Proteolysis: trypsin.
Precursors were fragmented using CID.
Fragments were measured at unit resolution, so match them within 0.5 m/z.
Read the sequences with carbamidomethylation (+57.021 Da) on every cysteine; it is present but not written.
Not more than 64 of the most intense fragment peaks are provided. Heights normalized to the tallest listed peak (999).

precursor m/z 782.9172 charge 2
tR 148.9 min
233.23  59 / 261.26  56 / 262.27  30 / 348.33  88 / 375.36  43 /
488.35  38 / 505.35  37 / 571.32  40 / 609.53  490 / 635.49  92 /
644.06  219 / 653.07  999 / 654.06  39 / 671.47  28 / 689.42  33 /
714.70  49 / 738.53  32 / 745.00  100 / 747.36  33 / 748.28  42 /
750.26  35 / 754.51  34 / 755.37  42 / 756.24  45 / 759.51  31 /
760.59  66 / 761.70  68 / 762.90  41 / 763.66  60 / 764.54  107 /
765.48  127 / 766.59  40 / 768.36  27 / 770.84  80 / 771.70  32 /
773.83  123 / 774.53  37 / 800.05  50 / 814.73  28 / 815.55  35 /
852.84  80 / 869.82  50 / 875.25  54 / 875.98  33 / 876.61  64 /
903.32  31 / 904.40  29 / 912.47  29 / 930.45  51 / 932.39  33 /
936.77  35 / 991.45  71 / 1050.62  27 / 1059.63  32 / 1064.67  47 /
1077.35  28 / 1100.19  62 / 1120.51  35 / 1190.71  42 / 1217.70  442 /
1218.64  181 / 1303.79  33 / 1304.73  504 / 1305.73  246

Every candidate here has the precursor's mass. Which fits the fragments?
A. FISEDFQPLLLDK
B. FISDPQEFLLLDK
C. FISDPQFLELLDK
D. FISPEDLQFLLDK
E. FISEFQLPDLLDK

FISPEDLQFLLDK, candidate D. For the b and y ions, the match counts are 12 for A, 13 for B, 12 for C, 19 for D and 12 for E.

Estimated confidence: near certain, 99%
Annotation: a2 233.23; b2 261.26; y2 262.27; b3 348.33; y3 375.36; y4 488.35; y10²⁺ 609.53; y5 635.49; y11-H2O²⁺ 644.06; y11²⁺ 653.07; b6-H2O 671.47; b6 689.42; y6 763.66; parent-H2O²⁺ 773.83; y7 876.61; b8-H2O 912.47; b8 930.45; b9-H2O 1059.63; b10 1190.71; y10 1217.70; y10 M+1 1218.64; b11 1303.79; y11 1304.73; y11 M+1 1305.73